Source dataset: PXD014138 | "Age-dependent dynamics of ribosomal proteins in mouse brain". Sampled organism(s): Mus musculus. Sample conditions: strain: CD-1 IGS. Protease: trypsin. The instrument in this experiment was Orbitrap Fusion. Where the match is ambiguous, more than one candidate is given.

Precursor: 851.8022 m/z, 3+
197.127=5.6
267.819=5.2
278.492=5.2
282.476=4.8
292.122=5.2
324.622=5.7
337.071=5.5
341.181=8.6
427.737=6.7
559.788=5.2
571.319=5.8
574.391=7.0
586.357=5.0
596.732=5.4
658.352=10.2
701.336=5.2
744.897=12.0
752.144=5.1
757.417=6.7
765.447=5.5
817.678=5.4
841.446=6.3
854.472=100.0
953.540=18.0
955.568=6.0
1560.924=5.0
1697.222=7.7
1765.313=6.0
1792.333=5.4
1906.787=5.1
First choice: IGTSPLKEDKEAFAIVPVSPAEVR
ID confidence: low
Close rivals: nothing close
Annotated peaks:
197.127: int. VP
341.181: b4-H2O
427.737: y8 2+
571.319: y5
658.352: y6
757.417: y7
854.472: y8
953.540: y9